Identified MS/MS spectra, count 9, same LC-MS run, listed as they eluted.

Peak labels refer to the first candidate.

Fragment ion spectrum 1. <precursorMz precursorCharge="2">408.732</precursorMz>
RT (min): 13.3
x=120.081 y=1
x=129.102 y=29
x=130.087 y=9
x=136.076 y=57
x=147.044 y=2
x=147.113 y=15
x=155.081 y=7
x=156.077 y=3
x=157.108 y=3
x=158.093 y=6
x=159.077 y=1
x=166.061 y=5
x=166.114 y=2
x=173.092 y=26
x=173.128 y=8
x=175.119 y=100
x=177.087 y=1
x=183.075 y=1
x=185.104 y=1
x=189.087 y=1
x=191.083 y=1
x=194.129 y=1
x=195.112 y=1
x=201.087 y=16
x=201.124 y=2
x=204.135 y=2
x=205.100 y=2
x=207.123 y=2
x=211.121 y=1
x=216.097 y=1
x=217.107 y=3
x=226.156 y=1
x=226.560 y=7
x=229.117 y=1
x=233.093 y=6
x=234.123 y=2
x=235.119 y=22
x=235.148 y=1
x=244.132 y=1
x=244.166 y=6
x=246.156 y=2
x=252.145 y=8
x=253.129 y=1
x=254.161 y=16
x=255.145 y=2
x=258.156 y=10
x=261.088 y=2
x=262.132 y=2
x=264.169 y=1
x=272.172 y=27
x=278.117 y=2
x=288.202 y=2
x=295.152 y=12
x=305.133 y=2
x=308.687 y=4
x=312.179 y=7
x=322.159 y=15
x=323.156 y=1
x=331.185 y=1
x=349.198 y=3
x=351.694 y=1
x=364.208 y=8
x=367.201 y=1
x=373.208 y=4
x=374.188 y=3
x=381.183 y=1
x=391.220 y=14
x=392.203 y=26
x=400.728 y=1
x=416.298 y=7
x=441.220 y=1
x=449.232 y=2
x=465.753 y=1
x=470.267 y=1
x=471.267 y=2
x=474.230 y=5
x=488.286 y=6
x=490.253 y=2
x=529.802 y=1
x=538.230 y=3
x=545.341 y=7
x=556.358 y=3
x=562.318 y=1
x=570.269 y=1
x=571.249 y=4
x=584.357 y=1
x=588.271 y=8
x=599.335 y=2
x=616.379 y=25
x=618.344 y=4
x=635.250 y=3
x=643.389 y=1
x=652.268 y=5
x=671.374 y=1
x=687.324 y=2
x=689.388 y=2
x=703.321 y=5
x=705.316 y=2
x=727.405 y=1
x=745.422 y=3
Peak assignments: y1-H2O at 129.102, y1-NH3 at 130.087, y1 at 147.113, a2 at 173.092, b2-H2O at 183.075, b2 at 201.087, a3 at 244.132, y4-H2O^2 at 264.169, y6-H2O^2 at 364.208, y3 at 416.298, y4 at 545.341, y5 at 616.379, y6-H2O at 727.405, y6 at 745.422
Leading candidate: AEAELRK (prob. 95%)
Mods: none | Bond coverage: 5 of 6

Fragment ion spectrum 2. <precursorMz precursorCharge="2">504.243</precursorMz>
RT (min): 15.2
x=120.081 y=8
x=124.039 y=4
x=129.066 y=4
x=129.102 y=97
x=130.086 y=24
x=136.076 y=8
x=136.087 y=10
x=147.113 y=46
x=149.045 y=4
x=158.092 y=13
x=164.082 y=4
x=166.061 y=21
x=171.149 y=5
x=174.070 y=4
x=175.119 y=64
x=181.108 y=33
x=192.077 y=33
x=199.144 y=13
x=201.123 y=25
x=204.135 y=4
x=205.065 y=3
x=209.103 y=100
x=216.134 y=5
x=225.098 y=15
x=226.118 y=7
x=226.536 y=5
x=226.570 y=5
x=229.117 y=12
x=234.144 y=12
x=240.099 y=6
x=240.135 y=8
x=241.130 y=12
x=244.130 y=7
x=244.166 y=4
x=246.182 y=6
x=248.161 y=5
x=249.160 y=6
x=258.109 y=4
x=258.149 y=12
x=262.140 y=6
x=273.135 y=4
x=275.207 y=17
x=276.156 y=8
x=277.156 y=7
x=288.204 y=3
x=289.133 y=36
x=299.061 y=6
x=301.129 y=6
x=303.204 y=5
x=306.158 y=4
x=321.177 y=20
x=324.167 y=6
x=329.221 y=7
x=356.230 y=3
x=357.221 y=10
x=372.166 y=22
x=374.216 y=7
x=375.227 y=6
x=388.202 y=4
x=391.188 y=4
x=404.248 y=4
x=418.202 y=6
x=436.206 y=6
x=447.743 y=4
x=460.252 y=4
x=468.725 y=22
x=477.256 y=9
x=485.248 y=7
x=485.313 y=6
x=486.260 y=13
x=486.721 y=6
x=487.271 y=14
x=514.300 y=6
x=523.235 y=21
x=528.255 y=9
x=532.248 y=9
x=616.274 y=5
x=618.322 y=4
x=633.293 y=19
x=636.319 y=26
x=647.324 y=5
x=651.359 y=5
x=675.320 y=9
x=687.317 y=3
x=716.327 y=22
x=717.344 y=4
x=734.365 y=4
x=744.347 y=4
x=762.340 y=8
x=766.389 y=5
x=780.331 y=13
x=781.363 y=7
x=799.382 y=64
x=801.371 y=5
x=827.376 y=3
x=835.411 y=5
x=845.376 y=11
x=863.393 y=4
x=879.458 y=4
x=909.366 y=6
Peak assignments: y1-H2O at 129.102, y1-NH3 at 130.086, immonium Y at 136.076, y1 at 147.113, a2 at 181.108, b2 at 209.103, y2-H2O at 216.134, y2 at 234.144, y3 at 321.177, b3 at 372.166, y7-H2O^2 at 391.188, y4 at 436.206, y8^2 at 468.725, b4 at 485.248, y5 at 523.235, y6 at 636.319, y7 at 799.382
Leading candidate: AHYLSDSSK (prob. 99%)
Mods: none | Bond coverage: 8 of 8

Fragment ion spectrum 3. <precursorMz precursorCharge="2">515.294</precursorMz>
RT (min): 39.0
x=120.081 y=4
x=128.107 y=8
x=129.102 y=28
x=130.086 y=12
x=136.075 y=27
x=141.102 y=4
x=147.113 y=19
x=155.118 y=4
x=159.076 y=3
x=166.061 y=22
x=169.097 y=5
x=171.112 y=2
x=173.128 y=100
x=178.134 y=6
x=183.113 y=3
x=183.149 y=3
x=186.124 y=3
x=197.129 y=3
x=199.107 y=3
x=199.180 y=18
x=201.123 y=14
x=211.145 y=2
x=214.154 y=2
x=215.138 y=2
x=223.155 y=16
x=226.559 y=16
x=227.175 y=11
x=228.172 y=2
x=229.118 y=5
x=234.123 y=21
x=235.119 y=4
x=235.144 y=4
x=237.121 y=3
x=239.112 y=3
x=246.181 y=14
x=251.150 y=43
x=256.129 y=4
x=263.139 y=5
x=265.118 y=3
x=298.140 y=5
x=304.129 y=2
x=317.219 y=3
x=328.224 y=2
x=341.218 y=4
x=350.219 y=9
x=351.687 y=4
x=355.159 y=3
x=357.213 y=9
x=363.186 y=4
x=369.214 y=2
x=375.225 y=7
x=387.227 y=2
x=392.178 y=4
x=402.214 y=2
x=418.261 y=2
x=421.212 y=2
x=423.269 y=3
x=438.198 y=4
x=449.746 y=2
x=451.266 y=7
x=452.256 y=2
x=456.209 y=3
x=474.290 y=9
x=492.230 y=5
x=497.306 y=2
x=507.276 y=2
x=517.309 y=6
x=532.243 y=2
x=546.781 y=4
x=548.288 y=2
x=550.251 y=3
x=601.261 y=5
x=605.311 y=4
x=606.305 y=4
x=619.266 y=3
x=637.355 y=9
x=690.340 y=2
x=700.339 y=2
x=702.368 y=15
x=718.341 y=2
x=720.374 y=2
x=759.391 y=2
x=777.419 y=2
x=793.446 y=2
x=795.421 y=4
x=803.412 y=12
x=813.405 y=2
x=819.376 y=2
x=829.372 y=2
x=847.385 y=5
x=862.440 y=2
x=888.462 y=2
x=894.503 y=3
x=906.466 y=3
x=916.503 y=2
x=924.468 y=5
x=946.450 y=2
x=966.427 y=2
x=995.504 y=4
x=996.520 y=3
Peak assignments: y1-H2O at 129.102, y1-NH3 at 130.086, y1 at 147.113, a2 at 199.180, b2 at 227.175, b3 at 328.224, y6^2 at 351.687, y3 at 363.186, y7^2 at 402.214, y8-H2O^2 at 449.746, y4 at 492.230, y5 at 605.311, y6 at 702.368, y7 at 803.412, y8 at 916.503
Leading candidate: ILTPIESEK (prob. 99%)
Mods: none | Bond coverage: 7 of 8
Another precursor seems to contribute: TVLHPAEGTYVEVK/3 at m/z 514.94, with b2 at 201.123, y2 at 246.181, y3 at 375.225, b4 at 451.266, y4 at 474.290, y5 at 637.355, y7 at 795.421, b9 at 906.466, y8 at 924.468, y9 at 995.504

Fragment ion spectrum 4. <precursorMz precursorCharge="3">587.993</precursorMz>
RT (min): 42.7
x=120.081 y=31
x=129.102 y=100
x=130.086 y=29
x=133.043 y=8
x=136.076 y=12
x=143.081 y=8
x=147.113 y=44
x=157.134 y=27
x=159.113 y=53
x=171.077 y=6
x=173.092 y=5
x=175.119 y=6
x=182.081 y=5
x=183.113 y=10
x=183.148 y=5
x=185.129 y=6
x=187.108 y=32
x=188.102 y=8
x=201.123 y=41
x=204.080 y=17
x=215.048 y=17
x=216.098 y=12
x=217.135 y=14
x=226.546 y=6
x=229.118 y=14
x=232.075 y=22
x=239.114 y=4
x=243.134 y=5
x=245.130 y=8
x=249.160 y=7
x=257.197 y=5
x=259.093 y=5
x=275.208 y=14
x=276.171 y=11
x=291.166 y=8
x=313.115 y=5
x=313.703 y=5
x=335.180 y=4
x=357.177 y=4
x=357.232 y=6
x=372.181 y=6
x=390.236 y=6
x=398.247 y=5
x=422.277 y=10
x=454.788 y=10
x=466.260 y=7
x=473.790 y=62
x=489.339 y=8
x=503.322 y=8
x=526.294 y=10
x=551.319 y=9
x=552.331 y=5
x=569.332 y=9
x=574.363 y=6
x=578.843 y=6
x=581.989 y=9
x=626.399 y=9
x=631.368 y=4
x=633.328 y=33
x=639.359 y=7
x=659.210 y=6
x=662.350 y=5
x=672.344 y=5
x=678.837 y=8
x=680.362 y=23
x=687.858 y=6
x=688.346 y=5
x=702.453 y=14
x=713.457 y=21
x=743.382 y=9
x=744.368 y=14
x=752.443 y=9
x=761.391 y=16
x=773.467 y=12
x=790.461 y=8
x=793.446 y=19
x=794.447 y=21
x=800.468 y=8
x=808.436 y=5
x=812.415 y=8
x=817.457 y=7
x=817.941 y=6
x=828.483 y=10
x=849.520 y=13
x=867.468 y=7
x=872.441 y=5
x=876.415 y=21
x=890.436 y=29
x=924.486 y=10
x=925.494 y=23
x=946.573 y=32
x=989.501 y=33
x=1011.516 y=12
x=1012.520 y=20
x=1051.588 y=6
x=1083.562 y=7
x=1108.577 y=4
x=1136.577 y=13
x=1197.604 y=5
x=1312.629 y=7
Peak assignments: immonium F at 120.081, y1-H2O at 129.102, y1-NH3 at 130.086, immonium Y at 136.076, y1 at 147.113, a2 at 173.092, y2-H2O at 257.197, y2 at 275.208, y5^2 at 313.703, internal-GAEV at 357.177, y4 at 489.339, parent-H2O^3 at 581.989, y5 at 626.399, b6-H2O at 672.344, b12-H2O^2 at 678.837, b7-H2O at 743.382, b7-NH3 at 744.368, b7 at 761.391, y6 at 773.467, b14^2 at 808.436, b8 at 890.436, b9 at 989.501, a10 at 1108.577, b10 at 1136.577
Leading candidate: EALRYGAEVFHTLKK (prob. 99%)
Mods: none | Bond coverage: 7 of 14

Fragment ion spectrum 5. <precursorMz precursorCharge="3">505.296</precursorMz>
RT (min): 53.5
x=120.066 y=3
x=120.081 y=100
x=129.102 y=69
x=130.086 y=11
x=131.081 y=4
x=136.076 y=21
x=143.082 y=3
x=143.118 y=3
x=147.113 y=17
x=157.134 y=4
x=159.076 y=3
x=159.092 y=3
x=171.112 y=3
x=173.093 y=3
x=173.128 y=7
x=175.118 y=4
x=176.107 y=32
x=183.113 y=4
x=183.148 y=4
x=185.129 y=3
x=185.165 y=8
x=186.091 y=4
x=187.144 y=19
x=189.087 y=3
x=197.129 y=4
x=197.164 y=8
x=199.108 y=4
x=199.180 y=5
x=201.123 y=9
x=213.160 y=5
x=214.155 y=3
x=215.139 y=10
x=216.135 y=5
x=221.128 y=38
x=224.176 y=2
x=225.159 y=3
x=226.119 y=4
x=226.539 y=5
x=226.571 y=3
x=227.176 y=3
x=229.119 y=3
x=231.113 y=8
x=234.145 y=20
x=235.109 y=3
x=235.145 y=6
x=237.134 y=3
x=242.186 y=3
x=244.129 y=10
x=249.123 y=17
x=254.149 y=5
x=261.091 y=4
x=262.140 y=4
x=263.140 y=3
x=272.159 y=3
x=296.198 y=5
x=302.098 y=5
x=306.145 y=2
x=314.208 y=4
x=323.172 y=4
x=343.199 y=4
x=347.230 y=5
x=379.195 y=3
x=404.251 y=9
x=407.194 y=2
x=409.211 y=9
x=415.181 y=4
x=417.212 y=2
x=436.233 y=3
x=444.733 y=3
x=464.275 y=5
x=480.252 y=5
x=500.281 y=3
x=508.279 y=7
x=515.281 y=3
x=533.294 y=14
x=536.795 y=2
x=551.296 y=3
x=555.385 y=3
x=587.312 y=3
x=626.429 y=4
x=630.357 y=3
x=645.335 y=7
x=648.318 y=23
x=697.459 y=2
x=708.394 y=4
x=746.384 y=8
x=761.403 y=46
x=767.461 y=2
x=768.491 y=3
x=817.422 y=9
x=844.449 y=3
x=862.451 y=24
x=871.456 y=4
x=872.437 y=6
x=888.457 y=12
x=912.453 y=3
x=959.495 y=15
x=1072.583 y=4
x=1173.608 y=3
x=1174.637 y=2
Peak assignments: immonium F at 120.081, y1-H2O at 129.102, y1-NH3 at 130.086, y1 at 147.113, b2-H2O at 224.176, b2-NH3 at 225.159, b2 at 242.186, y2-H2O at 244.129, y2 at 262.140, internal-LVT-H2O at 296.198, internal-LVT at 314.208, y5^2 at 323.172, y3 at 409.211, y8^2 at 444.733, y9^2 at 480.252, y4 at 508.279, y10^2 at 536.795, b5 at 555.385, y11^2 at 587.312, b6 at 626.429, y5 at 645.335, b7 at 697.459, y6 at 746.384, b8 at 768.491, y7 at 817.422, y8 at 888.457, y9 at 959.495, y10 at 1072.583, y11 at 1173.608
Leading candidate: KLVTLAAATHVFDK (prob. 99%)
Mods: none | Bond coverage: 12 of 13
Another precursor seems to contribute: FTLDEGLSK/2 at m/z 505.26, with y2 at 234.145, b2 at 249.123, y3 at 347.230, y4 at 404.251, y5 at 533.294, y6 at 648.318, y7 at 761.403, y8 at 862.451

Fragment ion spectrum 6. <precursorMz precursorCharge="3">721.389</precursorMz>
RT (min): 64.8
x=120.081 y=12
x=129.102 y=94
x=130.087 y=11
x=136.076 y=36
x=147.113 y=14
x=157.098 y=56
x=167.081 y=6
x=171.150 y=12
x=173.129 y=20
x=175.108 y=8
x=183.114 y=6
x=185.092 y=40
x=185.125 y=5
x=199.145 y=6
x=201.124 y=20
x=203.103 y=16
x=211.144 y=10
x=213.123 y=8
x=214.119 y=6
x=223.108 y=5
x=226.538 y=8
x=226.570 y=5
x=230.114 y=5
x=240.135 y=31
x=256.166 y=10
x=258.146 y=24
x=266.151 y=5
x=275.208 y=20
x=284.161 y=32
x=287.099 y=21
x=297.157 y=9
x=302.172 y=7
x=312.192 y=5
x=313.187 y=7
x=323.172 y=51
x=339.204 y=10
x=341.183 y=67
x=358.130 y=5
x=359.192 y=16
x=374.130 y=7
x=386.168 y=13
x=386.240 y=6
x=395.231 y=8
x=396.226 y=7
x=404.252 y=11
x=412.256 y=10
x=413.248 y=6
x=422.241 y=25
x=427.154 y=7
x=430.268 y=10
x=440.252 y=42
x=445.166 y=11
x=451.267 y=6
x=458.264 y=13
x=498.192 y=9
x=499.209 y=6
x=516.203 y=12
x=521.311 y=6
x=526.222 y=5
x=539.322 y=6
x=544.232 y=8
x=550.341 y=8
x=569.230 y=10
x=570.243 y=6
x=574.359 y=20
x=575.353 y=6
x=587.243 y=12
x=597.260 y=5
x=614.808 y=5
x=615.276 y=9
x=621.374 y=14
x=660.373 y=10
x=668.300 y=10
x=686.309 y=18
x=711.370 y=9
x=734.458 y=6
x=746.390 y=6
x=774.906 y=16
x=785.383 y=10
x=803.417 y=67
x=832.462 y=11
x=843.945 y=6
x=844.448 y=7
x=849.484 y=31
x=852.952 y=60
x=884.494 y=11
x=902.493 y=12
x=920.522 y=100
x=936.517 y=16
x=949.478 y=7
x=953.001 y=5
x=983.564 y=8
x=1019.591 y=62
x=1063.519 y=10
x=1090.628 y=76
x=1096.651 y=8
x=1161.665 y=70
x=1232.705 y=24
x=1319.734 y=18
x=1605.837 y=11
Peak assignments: immonium F at 120.081, a2 at 129.102, y1-NH3 at 130.087, y1 at 147.113, b2 at 157.098, internal-VV-CO at 171.150, internal-VT-CO at 173.129, internal-TT-CO at 175.108, internal-VT-H2O at 183.114, internal-TT-H2O at 185.092, internal-VV at 199.145, internal-VT at 201.124, internal-TT at 203.103, internal-VGG at 214.119, internal-SAA at 230.114, b3-H2O at 240.135, internal-VVG at 256.166, b3 at 258.146, y2 at 275.208, internal-VTT-H2O at 284.161, internal-GGGD at 287.099, internal-VTT at 302.172, internal-VVGG at 313.187, b4-H2O at 341.183, b4 at 359.192, y3-H2O at 386.240, y3 at 404.252, a5 at 430.268, b5-H2O at 440.252, b5 at 458.264, b6-H2O at 539.322, y5 at 574.359, y13^2 at 660.373, y15^2 at 746.390, y16^2 at 774.906, y17^2 at 803.417, y7-NH3 at 832.462, y18-H2O^2 at 843.945, y18-H2O^2 isotope at 844.448, y7 at 849.484, y18^2 at 852.952, y19^2 at 902.493, y8 at 920.522, y20^2 at 953.001, y9 at 1019.591, y10 at 1090.628, y11 at 1161.665, y12 at 1232.705, y13 at 1319.734, y17 at 1605.837
Leading candidate: GVTTVVGGGDSAAAVAQFGLEKK (prob. 99%)
Mods: none | Bond coverage: 18 of 22

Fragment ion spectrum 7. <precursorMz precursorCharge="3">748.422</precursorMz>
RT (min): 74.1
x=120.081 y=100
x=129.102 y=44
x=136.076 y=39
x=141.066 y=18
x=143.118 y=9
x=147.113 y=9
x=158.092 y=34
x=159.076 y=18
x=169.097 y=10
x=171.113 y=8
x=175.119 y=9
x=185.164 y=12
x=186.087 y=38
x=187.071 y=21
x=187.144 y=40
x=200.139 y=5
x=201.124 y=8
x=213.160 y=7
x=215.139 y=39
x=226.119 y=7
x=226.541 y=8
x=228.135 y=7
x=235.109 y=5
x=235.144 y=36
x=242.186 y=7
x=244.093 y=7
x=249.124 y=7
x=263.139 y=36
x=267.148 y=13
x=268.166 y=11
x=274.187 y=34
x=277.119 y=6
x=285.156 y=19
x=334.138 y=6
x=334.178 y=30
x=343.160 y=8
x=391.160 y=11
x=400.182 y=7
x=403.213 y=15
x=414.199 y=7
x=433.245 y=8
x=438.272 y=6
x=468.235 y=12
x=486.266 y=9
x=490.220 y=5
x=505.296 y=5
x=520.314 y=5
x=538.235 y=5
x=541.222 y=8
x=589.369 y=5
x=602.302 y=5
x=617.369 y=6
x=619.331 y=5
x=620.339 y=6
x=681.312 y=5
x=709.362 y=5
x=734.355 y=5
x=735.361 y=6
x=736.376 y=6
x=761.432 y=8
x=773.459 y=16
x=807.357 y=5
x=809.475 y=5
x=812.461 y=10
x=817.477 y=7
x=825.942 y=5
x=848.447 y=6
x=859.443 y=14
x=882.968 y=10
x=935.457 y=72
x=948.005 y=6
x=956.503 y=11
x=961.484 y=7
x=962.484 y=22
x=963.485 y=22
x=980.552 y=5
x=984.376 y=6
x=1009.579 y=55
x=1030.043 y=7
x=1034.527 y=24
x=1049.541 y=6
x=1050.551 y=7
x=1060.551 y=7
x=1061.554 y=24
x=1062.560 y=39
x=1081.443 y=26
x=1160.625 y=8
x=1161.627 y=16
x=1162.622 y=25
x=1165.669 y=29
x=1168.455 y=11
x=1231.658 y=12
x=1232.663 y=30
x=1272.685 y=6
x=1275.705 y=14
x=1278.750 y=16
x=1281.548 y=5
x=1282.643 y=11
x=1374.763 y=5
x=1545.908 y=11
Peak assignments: a2 at 158.092, y1 at 175.119, b2 at 186.087, b3-H2O at 267.148, internal-PAV at 268.166, y2 at 274.187, b3 at 285.156, internal-DLN at 343.160, b4 at 400.182, internal-DLNA at 414.199, internal-PAVIG at 438.272, y4 at 486.266, y9^2 at 505.296, y15^2 at 773.459, y9 at 1009.579, b11-NH3 at 1061.554, y11 at 1165.669, y12 at 1278.750, y15 at 1545.908
Leading candidate: NAVDLNAPAVIGVPANKLPDVR (prob. 90%)
Mods: none | Bond coverage: 10 of 21
Another precursor seems to contribute: VYAVVNLDTLEEK/2 at m/z 746.90, with y1 at 147.113, b2 at 263.139, b3 at 334.178, b4 at 433.245, y5 at 619.331, y6 at 734.355, y8 at 961.484, y9 at 1060.551

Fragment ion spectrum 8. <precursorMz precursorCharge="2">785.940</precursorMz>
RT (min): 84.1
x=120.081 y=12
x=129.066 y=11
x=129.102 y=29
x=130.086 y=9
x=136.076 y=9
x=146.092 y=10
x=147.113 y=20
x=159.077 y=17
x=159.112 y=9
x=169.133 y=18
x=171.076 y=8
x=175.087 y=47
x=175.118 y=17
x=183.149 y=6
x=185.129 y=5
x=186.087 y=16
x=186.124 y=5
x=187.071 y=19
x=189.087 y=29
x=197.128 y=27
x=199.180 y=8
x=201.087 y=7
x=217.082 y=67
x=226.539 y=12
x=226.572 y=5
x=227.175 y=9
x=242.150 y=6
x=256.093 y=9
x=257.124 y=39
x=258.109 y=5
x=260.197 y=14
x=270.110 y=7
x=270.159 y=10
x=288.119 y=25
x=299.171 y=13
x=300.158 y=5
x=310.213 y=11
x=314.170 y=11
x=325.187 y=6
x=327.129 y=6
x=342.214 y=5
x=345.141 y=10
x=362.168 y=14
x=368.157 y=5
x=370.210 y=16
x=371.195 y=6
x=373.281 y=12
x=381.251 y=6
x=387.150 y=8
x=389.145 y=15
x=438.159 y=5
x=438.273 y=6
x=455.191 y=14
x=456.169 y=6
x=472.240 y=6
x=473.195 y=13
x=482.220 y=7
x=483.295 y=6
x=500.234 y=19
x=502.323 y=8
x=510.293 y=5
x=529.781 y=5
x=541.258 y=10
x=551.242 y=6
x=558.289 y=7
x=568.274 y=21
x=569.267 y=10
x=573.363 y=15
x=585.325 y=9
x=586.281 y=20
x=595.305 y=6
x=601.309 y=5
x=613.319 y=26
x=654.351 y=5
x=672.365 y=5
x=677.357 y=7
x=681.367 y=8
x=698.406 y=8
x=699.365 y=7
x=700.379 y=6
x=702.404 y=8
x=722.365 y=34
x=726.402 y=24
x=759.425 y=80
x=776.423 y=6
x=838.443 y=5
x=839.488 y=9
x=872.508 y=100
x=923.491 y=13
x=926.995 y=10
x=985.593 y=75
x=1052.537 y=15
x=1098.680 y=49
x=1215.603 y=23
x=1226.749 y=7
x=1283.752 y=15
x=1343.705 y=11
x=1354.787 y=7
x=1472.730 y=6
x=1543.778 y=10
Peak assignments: internal-AG at 129.066, y1-H2O at 129.102, y1-NH3 at 130.086, y1 at 147.113, internal-GE-CO at 159.077, internal-GQ at 186.087, internal-GE at 187.071, a2 at 189.087, internal-LI-CO at 199.180, internal-EA at 201.087, b2 at 217.082, internal-LI at 227.175, internal-QL at 242.150, internal-AGQ at 257.124, internal-EAG at 258.109, y2 at 260.197, b3-H2O at 270.110, b3 at 288.119, internal-GQL at 299.171, internal-LGE at 300.158, internal-AEL at 314.170, b4-H2O at 327.129, b4 at 345.141, internal-AGQL at 370.210, internal-LGEA at 371.195, y3 at 373.281, internal-GEAE at 387.150, b5-H2O at 455.191, b5-NH3 at 456.169, b5 at 473.195, y4 at 502.323, a6 at 558.289, b6-H2O at 568.274, y5 at 573.363, b6 at 586.281, b7 at 699.365, y6 at 702.404, y7 at 759.425, y8 at 872.508, y9 at 985.593, y10 at 1098.680, y12 at 1283.752, y13 at 1354.787
Leading candidate: SEAGQLILGEAELIK (prob. 99%)
Mods: none | Bond coverage: 13 of 14

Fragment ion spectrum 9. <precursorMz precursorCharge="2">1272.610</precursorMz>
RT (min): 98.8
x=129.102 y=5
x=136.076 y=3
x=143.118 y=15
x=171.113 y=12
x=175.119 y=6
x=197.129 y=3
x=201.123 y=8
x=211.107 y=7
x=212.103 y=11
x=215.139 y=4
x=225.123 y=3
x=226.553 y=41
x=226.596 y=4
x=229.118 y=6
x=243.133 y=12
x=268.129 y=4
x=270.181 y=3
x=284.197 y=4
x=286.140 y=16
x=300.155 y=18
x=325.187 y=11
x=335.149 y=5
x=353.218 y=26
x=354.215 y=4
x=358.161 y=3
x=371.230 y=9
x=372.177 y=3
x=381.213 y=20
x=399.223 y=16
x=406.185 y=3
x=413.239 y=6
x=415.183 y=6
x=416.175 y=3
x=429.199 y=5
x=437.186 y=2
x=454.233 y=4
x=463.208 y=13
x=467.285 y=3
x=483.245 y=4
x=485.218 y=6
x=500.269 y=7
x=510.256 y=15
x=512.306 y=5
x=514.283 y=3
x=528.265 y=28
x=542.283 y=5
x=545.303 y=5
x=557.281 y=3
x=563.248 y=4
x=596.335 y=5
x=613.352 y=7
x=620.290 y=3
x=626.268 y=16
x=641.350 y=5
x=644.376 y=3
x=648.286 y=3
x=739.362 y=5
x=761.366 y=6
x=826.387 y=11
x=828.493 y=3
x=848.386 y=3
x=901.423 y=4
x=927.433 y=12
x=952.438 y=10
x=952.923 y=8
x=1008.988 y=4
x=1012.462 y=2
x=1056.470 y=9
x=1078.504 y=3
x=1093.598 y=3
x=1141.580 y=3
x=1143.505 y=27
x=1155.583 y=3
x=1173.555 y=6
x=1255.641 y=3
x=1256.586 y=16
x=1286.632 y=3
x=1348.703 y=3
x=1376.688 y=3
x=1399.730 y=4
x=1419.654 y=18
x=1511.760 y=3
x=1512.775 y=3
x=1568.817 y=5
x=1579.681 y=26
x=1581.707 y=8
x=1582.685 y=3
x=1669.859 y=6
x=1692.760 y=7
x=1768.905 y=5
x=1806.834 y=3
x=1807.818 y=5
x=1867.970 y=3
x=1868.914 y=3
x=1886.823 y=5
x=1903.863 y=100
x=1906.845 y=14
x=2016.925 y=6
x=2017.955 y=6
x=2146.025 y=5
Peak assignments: immonium Y at 136.076, internal-GI-CO at 143.118, internal-GI at 171.113, y1 at 175.119, a2 at 201.123, b2-H2O at 211.107, internal-PN at 212.103, internal-IE-CO at 215.139, internal-IE-H2O at 225.123, b2 at 229.118, internal-IE at 243.133, b3-H2O at 268.129, internal-VGI at 270.181, b3 at 286.140, internal-GIE at 300.155, internal-IPN at 325.187, y2 at 335.149, a4 at 371.230, b4-H2O at 381.213, b4 at 399.223, y3 at 406.185, internal-GIEI at 413.239, internal-LC(+57.02)Y at 437.186, y4 at 463.208, internal-PNLC(+57.02) at 485.218, a5 at 500.269, b5-H2O at 510.256, b5 at 528.265, a6 at 613.352, y11-NH3^2 at 620.290, y5 at 626.268, b6 at 641.350, y6 at 739.362, internal-PNLC(+57.02)YL at 761.366, y7 at 826.387, y8 at 927.433, y16^2 at 952.438, y17^2 at 1008.988, y9 at 1056.470, y10 at 1143.505, y11 at 1256.586, y12 at 1419.654, y13 at 1579.681, y14 at 1692.760, y15 at 1806.834, y16-NH3 at 1886.823, y16 at 1903.863, y17 at 2016.925
Leading candidate: EVGIEIPNLC(+57.02)YLSETSIYGAC(+57.02)R (prob. 99%)
Mods: carbamidomethylation on C10 and carbamidomethylation on C21 | Bond coverage: 20 of 21

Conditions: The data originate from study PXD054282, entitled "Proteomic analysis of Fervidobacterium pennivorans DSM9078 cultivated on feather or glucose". Source species: Fervidobacterium pennivorans DSM 9078. Sample details: strain: DSM 9078; genome: CP003260. Enzymatic digestion was performed using trypsin. The data come from Orbitrap Exploris 480.